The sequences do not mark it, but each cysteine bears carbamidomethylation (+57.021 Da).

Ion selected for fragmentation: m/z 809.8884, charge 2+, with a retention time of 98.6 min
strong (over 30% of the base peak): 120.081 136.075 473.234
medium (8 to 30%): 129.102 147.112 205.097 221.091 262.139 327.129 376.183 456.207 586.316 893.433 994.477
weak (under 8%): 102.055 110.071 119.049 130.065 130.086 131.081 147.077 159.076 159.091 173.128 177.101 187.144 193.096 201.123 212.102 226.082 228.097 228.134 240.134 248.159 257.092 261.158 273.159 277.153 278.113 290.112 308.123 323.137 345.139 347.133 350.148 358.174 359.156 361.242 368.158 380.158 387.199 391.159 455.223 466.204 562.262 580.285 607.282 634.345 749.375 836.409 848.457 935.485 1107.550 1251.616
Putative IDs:
1) FGYGSLTGSYLPNDK - secure, 99%
Mods: none
Chemical formula: C74H107N17O24
Theoretical neutral mass: 1617.7675 Da
Fragment annotation:
120.081: F immonium
129.102: y1-H2O+
130.086: y1-NH3+
131.081: int TG-CO
136.075: Y immonium
147.112: y1+
159.076: int TG
173.128: int SL-CO
177.101: a2+
193.096: int GY-CO
201.123: int SL
205.097: b2+
212.102: int PN
221.091: int GY
262.139: y2+
277.153: int YL
278.113: int GYG
290.112: int YGS-H2O
308.123: int YGS
327.129: int PND
350.148: b3-H2O+
358.174: y3-H2O+
359.156: y3-NH3+
368.158: b3+
376.183: y3+
455.223: y4-H2O+
456.207: y4-NH3+
473.234: y4+
586.316: y5+
607.282: b6-H2O+
749.375: y6+
836.409: y7+
893.433: y8+
994.477: y9+
1251.616: y12+

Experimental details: The protease here was trypsin. Instrument = Q Exactive; fragmentation = HCD.